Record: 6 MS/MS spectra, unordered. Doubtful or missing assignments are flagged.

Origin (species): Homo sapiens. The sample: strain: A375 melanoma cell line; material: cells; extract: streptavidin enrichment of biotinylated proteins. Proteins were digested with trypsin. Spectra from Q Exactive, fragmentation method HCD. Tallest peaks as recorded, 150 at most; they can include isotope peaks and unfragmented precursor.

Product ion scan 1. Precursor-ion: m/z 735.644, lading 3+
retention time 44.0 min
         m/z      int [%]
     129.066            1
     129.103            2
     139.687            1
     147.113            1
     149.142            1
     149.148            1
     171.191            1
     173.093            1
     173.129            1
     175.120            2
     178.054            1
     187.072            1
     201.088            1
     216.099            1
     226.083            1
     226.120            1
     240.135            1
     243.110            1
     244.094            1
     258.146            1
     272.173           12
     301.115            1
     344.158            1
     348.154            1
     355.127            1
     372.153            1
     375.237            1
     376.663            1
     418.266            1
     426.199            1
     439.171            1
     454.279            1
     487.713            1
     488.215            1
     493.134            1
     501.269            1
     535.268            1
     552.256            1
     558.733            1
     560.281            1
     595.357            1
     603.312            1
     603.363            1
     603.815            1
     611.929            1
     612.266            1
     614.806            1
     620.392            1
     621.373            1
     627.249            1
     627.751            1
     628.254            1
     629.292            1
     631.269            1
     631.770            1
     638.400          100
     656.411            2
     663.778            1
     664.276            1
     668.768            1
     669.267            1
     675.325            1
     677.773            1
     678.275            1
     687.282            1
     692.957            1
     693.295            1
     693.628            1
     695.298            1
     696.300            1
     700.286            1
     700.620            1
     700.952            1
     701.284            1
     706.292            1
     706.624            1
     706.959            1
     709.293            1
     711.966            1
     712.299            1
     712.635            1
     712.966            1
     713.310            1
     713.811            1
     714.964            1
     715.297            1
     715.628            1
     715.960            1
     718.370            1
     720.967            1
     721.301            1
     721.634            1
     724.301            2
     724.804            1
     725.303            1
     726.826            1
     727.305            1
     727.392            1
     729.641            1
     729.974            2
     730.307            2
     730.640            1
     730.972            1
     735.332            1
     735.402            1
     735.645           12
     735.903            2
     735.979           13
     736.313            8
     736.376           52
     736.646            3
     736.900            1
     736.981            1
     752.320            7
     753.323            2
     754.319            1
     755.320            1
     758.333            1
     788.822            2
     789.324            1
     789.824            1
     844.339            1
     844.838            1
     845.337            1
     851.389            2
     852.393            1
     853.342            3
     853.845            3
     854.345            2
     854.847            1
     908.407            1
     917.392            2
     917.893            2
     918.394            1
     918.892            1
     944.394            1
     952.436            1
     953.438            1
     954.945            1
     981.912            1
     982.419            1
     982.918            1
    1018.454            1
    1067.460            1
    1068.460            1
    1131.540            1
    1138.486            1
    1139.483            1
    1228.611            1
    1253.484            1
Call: AGNEKEEGETADTVGC[+57.0215]C[+57.0215]SLR, carrying a sodium ion in place of a proton (+21.982 Da) at an undetermined site
Estimated probability: 90%
Annotation: 129.066: b2; 175.120: y1; 226.083: b3-NH3; 243.110: b3; 344.158: a4; 348.154: y5^2; 355.127: b4-NH3; 372.153: b4; 375.237: y3; 376.663: y6^2; 426.199: y7^2; 535.268: y4; 612.266: b6-NH3; 627.249: b12^2; 627.751: b12^2 isotope; 628.254: b12^2 2nd isotope; 629.292: b6; 668.768: b13-H2O^2; 669.267: b13-H2O^2 isotope; 677.773: b13^2; 678.275: y5-NH3; 687.282: y12-NH3^2; 692.957: y18^3; 693.295: y18^3 isotope; 693.628: y18^3 2nd isotope; 695.298: y5; 696.300: y5 isotope; 711.966: y19^3; 712.299: y19^3 isotope; 712.635: y19^3 2nd isotope; 712.966: y19^3 3rd isotope; 715.297: y13-H2O^2; 724.301: y13^2; 724.804: y13^2 isotope; 725.303: y13^2 2nd isotope; 727.305: b14^2; 729.641: prec-H2O^3; 729.974: prec-NH3^3; 730.307: prec-NH3^3 isotope; 730.640: prec-NH3^3 2nd isotope; 730.972: prec-NH3^3 3rd isotope; 735.645: prec^3; 735.979: prec^3 isotope; 736.313: prec^3 2nd isotope; 736.646: prec^3 3rd isotope; 752.320: y6; 753.323: y6 isotope; 758.333: b7; 788.822: y14^2; 789.324: y14^2 isotope; 789.824: y14^2 2nd isotope; 844.339: y15-H2O^2; 844.838: y15-H2O^2 isotope; 845.337: y15-H2O^2 2nd isotope; 851.389: y7; 852.393: y7 isotope; 853.342: y15^2; 853.845: y15^2 isotope; 854.345: y15^2 2nd isotope; 854.847: y15^2 3rd isotope; 917.392: y16^2; 917.893: y16^2 isotope; 918.394: y16^2 2nd isotope; 918.892: y16^2 3rd isotope; 952.436: y8; 953.438: y8 isotope; 981.912: y17^2; 982.419: y17^2 isotope; 982.918: y17^2 2nd isotope; 1067.460: y9; 1068.460: y9 isotope; 1253.484: b12

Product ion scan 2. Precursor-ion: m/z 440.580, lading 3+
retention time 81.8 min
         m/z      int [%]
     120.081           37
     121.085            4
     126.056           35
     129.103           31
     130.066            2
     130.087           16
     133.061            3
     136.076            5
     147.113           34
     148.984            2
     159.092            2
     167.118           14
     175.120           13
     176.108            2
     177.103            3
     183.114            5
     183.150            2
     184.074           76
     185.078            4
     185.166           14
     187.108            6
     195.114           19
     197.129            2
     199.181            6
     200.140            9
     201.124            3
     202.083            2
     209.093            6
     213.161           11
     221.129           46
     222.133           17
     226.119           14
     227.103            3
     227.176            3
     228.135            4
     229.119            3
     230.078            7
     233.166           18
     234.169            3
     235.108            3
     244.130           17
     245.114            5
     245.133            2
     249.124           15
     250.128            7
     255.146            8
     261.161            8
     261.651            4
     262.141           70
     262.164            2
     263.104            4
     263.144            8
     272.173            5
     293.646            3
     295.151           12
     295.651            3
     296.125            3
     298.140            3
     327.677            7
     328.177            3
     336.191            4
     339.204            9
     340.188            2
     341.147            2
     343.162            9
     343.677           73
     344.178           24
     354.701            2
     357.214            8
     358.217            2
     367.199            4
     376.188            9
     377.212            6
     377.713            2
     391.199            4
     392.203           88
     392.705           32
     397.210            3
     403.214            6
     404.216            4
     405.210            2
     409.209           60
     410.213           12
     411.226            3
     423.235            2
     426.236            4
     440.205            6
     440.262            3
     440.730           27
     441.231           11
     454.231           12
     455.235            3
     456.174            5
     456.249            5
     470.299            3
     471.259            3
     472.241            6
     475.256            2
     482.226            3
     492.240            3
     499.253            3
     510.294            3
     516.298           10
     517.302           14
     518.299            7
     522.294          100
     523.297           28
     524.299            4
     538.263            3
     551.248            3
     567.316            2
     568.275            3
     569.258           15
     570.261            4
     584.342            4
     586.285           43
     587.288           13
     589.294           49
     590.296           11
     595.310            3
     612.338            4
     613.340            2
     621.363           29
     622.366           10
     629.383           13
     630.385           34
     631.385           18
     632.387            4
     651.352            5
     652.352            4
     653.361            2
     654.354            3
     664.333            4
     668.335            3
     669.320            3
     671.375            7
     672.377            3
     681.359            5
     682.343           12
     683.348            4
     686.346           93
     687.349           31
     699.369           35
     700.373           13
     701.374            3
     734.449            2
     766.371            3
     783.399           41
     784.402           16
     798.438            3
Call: DKLN[+0.9840]NLVLFDK
Estimated probability: 60%
Next best: DKLNN[+0.9840]LVLFDK - 40%
The site of the modification is ambiguous.
Annotation for the leading candidate: 120.081: immonium F; 121.085: immonium F isotope; 129.103: y1-H2O; 130.087: y1-NH3; 147.113: y1; 226.119: b2-H2O; 227.103: b2-NH3; 244.130: b2; 245.114: y2-NH3; 245.133: b2 isotope; 261.651: y4^2; 262.141: y2; 263.144: y2 isotope; 293.646: b5^2; 339.204: b3-H2O; 340.188: b3-NH3; 343.162: internal LN[+0.9840]N; 357.214: b3; 358.217: b3 isotope; 376.188: internal LFD; 391.199: y3-H2O; 409.209: y3; 410.213: y3 isotope; 454.231: b4-H2O; 455.235: b4-H2O isotope; 456.249: internal LN[+0.9840]NL; 471.259: internal KLN[+0.9840]N; 472.241: b4; 475.256: internal VLFD; 522.294: y4; 523.297: y4 isotope; 524.299: y4 2nd isotope; 568.275: b5-H2O; 569.258: b5-NH3; 570.261: b5-NH3 isotope; 586.285: b5; 587.288: b5 isotope; 621.363: y5; 622.366: y5 isotope; 671.375: a6; 672.377: a6 isotope; 681.359: b6-H2O; 682.343: b6-NH3; 683.348: b6-NH3 isotope; 699.369: b6; 700.373: b6 isotope; 701.374: b6 2nd isotope; 734.449: y6; 798.438: b7

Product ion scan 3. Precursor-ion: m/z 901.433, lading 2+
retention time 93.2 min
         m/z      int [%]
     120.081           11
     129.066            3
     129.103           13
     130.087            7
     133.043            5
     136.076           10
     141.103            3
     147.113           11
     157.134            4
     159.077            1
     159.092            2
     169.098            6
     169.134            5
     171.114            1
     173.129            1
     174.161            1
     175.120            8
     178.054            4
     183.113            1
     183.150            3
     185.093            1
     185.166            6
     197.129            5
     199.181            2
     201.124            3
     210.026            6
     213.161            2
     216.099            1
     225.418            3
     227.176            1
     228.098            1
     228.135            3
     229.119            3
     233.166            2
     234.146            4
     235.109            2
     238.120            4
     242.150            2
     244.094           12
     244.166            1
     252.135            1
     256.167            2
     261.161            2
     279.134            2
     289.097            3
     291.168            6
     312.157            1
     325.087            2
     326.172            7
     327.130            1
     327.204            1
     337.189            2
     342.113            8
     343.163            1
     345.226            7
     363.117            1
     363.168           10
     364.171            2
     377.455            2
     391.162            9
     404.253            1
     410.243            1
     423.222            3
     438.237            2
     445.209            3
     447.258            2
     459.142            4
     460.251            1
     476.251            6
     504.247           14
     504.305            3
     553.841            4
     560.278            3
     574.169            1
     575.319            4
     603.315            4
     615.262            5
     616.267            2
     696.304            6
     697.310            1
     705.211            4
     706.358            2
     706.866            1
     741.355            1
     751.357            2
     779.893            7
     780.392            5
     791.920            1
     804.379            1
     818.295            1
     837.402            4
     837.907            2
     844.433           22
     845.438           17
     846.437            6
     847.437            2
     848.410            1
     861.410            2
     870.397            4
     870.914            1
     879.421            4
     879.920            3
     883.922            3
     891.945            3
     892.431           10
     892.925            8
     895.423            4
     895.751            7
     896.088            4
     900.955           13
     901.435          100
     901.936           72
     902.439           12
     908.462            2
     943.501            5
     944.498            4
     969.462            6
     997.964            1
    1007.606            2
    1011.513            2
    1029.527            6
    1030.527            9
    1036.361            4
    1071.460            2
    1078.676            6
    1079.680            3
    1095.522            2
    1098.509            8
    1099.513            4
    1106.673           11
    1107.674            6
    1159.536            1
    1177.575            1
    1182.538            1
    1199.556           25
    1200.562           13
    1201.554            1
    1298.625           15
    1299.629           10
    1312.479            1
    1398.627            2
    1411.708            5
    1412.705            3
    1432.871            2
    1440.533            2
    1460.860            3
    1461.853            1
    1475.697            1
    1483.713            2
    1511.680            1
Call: GADFLVTEVENGGSLGSK and a sodium ion in place of a proton (+21.982 Da), position not fixed by the fragments
Estimated probability: 90%
Annotation: 120.081: immonium F; 129.066: b2; 129.103: y1-H2O; 130.087: y1-NH3; 147.113: y1; 216.099: a3; 234.146: y2; 244.094: b3; 291.168: y3; 363.168: a4; 364.171: a4 isotope; 391.162: b4; 404.253: y4; 476.251: a5; 504.247: b5; 575.319: a6; 603.315: b6; 706.358: y14^2; 706.866: y14^2 isotope; 779.893: y15^2; 780.392: y15^2 isotope; 837.402: y16^2; 837.907: y16^2 isotope; 870.397: y9; 892.431: prec-H2O^2; 892.925: prec-H2O^2 isotope; 901.435: prec^2; 901.936: prec^2 isotope; 902.439: prec^2 2nd isotope; 969.462: y10; 1098.509: y11; 1099.513: y11 isotope; 1182.538: y12-NH3; 1199.556: y12; 1200.562: y12 isotope; 1298.625: y13; 1299.629: y13 isotope; 1398.627: b14; 1411.708: y14; 1412.705: y14 isotope

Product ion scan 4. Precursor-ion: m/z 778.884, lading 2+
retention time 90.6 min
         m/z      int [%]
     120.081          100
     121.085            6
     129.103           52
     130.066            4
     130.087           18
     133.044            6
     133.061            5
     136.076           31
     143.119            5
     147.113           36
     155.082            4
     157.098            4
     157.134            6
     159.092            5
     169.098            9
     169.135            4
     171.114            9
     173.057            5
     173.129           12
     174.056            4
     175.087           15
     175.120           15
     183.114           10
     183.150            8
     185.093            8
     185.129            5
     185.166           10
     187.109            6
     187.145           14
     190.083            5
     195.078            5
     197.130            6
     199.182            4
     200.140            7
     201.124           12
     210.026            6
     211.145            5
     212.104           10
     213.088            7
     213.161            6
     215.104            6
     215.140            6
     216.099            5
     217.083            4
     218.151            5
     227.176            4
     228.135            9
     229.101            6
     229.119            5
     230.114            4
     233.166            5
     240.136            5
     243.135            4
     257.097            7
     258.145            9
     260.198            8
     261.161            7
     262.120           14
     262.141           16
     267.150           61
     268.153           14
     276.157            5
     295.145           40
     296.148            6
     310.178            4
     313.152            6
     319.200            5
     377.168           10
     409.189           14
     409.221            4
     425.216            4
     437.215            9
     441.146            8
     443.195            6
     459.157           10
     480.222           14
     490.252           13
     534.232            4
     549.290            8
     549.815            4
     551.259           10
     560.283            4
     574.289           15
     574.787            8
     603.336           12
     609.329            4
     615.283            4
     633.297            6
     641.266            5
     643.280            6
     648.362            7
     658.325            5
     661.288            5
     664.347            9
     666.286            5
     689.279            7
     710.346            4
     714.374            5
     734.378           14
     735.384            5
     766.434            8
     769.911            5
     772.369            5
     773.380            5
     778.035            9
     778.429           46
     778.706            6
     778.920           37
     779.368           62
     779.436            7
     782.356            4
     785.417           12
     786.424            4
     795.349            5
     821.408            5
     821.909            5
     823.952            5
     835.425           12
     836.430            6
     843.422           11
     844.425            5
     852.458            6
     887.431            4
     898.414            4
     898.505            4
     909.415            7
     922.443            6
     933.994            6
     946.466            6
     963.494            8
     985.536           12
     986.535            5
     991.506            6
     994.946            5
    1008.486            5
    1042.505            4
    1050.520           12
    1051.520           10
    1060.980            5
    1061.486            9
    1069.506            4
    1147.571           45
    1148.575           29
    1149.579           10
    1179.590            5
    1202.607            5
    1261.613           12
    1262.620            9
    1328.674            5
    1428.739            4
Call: C[+39.9949]ISDLSLHVATTEK
Estimated probability: 40%
Annotation: 129.103: y1-H2O; 130.087: y1-NH3; 147.113: y1; 229.101: a2; 257.097: b2; 258.145: y2-H2O; 276.157: y2; 441.146: b4-H2O; 459.157: b4; 549.290: y5; 549.815: y10^2; 641.266: b6-H2O; 648.362: y6; 785.417: y7; 786.424: y7 isotope; 898.505: y8; 909.415: b8; 985.536: y9; 986.535: y9 isotope; 1008.486: b9

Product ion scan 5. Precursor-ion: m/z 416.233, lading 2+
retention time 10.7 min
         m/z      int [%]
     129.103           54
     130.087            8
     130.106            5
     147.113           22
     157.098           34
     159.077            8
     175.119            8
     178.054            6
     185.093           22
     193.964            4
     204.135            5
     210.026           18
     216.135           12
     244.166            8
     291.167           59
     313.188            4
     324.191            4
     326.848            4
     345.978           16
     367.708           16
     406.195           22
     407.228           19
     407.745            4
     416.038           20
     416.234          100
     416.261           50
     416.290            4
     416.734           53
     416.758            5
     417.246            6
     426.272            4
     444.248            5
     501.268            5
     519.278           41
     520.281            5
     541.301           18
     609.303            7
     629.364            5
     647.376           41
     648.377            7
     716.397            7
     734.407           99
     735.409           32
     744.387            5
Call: PSKLDSGK
Estimated probability: 99%
Molecular formula: C35H62N10O13
Annotation: 129.103: y1-H2O; 130.087: y1-NH3; 130.106: y1-H2O isotope; 147.113: y1; 157.098: a2; 185.093: b2; 204.135: y2; 216.135: internal SK; 291.167: y3; 313.188: b3; 324.191: y6^2; 367.708: y7^2; 406.195: y4; 407.228: prec-H2O^2; 416.234: prec^2; 416.734: prec^2 isotope; 426.272: b4; 444.248: internal SKLD; 501.268: y5-H2O; 519.278: y5; 520.281: y5 isotope; 541.301: b5; 629.364: y6-H2O; 647.376: y6; 648.377: y6 isotope; 716.397: y7-H2O; 734.407: y7; 735.409: y7 isotope

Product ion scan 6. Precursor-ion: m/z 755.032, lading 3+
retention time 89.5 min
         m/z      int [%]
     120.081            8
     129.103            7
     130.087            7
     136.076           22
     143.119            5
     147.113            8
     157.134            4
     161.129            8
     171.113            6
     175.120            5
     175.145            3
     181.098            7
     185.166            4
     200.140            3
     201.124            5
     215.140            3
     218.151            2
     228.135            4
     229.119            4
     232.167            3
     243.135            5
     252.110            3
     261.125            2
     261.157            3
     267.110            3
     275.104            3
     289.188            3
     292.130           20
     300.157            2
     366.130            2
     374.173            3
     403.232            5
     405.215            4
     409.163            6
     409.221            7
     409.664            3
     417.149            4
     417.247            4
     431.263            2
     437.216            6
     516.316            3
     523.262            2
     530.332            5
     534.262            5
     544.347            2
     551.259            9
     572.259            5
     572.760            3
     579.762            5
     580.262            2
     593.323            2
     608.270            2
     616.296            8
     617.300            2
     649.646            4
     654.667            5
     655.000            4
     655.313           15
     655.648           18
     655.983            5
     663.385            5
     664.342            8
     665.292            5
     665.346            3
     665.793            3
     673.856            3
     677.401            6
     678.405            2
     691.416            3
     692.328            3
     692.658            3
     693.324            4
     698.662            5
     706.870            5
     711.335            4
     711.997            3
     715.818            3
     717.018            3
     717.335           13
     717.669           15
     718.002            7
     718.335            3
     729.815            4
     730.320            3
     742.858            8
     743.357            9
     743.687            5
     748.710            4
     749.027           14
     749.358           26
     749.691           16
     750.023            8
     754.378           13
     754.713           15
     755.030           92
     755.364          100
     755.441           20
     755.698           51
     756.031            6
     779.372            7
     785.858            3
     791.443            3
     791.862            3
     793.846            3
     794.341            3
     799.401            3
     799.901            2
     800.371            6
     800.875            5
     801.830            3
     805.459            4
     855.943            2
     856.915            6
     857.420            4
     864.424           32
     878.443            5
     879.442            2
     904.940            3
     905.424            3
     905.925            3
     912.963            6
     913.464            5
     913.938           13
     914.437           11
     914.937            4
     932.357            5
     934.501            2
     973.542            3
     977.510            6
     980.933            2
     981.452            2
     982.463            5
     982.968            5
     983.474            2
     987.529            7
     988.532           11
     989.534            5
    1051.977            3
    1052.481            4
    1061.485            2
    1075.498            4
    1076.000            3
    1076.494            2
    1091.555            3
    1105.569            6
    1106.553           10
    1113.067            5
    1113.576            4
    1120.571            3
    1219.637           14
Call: LGEHNIEVLEGNEQFINAAK with a potassium ion in place of a proton (+37.956 Da); the site is not settled
Estimated probability: 90%
Annotation: 120.081: immonium F; 129.103: y1-H2O; 130.087: y1-NH3; 143.119: a2; 147.113: y1; 171.113: b2; 200.140: y2-H2O; 201.124: y2-NH3; 218.151: y2; 289.188: y3; 300.157: b3; 403.232: y4; 409.221: a4; 437.216: b4; 516.316: y5; 523.262: a5; 551.259: b5; 655.313: y17^3; 655.648: y17^3 isotope; 655.983: y17^3 2nd isotope; 663.385: y6; 664.342: b6; 665.346: b6 isotope; 717.335: y19^3; 717.669: y19^3 isotope; 718.002: y19^3 2nd isotope; 718.335: y19^3 3rd isotope; 749.027: prec-H2O^3; 749.358: prec-NH3^3; 749.691: prec-NH3^3 isotope; 750.023: prec-NH3^3 2nd isotope; 755.030: prec^3; 755.364: prec^3 isotope; 755.698: prec^3 2nd isotope; 756.031: prec^3 3rd isotope; 791.443: y7; 800.371: y14^2; 800.875: y14^2 isotope; 856.915: y15^2; 857.420: y15^2 isotope; 904.940: y16-H2O^2; 905.424: y16-NH3^2; 905.925: y16-NH3^2 isotope; 913.938: y16^2; 914.437: y16^2 isotope; 914.937: y16^2 2nd isotope; 982.463: y17^2; 982.968: y17^2 isotope; 983.474: y17^2 2nd isotope; 1075.498: y19^2; 1076.000: y19^2 isotope; 1076.494: y19^2 2nd isotope; 1091.555: y10